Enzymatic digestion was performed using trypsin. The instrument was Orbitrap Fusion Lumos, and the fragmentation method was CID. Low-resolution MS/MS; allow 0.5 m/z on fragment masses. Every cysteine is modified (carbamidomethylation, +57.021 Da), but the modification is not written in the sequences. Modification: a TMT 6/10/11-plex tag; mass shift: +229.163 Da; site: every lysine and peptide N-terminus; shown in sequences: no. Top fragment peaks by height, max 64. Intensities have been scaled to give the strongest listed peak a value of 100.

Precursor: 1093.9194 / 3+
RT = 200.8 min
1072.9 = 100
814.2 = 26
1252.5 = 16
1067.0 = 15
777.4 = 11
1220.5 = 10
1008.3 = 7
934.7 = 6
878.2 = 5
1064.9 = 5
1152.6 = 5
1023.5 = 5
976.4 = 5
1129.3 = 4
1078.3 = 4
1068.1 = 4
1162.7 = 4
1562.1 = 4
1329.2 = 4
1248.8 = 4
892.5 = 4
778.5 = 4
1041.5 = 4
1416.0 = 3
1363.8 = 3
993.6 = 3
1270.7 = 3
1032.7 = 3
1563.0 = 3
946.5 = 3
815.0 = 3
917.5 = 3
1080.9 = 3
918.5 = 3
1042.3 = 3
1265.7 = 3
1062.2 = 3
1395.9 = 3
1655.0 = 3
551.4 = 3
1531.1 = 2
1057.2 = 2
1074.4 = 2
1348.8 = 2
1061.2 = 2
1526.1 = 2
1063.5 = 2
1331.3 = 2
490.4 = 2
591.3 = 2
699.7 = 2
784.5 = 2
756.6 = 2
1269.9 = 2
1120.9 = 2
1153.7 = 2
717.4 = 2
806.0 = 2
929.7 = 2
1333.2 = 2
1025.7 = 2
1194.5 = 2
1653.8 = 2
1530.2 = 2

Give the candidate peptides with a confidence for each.
LNVVEQEKIDQLM[+15.9949]IEMDGTENK
Probability correct: 0.99

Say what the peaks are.
y2 (490.4), y5 (777.4), y5 iso1 (778.5), b5 (784.5), b10++ (814.2), b11++ (878.2), y6 (892.5), b12++ (934.7), y7 (1023.5), b7 (1041.5), b7 iso1 (1042.3), b15++ (1129.3), y8 (1152.6), y8 iso1 (1153.7), y17++ (1248.8), b17++ (1252.5), y9 (1265.7), b19++ (1331.3), b20++ (1395.9), y12 (1653.8), y12 iso1 (1655.0)